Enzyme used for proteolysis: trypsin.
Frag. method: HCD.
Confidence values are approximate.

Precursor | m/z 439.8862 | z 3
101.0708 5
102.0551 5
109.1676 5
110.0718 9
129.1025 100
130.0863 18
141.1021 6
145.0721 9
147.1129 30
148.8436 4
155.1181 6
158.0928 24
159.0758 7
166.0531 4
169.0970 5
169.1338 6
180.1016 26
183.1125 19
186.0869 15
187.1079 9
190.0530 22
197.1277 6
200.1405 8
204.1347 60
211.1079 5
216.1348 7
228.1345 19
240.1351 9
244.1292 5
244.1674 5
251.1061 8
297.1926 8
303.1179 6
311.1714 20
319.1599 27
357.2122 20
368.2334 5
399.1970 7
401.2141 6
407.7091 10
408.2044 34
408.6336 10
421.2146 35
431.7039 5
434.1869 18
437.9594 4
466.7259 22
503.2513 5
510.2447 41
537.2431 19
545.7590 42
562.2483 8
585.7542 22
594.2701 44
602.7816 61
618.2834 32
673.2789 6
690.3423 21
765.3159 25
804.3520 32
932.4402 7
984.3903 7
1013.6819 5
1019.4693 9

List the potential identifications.
INASKNQQDDGK
Certainty: 0.99
Could also be: none in contention

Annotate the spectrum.
101.07 -> immonium Q, 129.10 -> y(1)-18, 130.09 -> y(1)-17, 147.11 -> y(1), 158.09 -> int NA-28, 159.08 -> int AS, 186.09 -> int NA, 187.11 -> y(2)-17, 200.14 -> a(2), 204.13 -> y(2), 211.11 -> b(2)-17, 216.13 -> int SK, 228.13 -> b(2), 319.16 -> y(3), 401.21 -> int NASK, 434.19 -> y(4), 466.73 -> y(8)^2+, 510.24 -> y(9)^2+, 537.24 -> y(10)-17^2+, 545.76 -> y(10)^2+, 562.25 -> y(5), 594.27 -> y(11)-17^2+, 602.78 -> y(11)^2+, 673.28 -> y(6)-17, 804.35 -> y(7), 932.44 -> y(8), 1019.47 -> y(9)